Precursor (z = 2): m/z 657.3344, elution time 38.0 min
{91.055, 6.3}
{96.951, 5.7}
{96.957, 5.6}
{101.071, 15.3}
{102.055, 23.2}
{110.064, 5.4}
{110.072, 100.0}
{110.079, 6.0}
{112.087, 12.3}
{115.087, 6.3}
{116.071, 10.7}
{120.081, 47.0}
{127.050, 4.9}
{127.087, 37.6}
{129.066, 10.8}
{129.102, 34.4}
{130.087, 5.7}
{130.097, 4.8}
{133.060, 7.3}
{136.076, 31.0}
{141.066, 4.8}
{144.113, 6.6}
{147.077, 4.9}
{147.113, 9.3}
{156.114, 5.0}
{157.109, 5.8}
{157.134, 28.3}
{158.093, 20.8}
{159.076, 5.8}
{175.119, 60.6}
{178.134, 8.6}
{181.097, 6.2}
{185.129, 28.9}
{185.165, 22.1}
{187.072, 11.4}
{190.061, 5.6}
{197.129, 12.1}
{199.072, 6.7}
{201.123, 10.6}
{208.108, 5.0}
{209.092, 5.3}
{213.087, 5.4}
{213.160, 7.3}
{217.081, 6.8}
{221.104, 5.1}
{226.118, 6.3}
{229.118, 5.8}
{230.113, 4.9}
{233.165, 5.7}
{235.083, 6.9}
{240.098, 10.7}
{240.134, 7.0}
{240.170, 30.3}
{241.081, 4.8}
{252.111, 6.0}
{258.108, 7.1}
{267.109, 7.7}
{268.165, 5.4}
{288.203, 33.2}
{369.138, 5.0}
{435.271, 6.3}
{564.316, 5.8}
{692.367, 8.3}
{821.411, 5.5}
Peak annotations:
y(1)	175.119
y(2)	288.203
y(3)	435.271
y(4)	564.316
y(5)	692.367
y(6)	821.411
b(2)	185.129
y(1)-H2O	157.109
y(1)-NH3	158.093
a(2)	157.134
int AG	129.066
int EQ-CO	230.113
int EQ-H2O	240.098
int NH	252.111
int EQ	258.108
int HE	267.109
imm Q	101.071
imm E	102.055
imm H	110.072
imm R-NH3	112.087
imm F	120.081
Proposed sequence: LAGNHEQEFLR (0.99)
Error: +1.4 ppm | Matched intensity: 53% | Bond coverage: 7 of 10 | Neutral mass: 1312.654 Da | Peptide ends: one end was not made by the enzyme | Stretches of unproven order: L1-A2, G3-H5

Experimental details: Proteolysis: trypsin. Tandem mass spectra were obtained by HCD.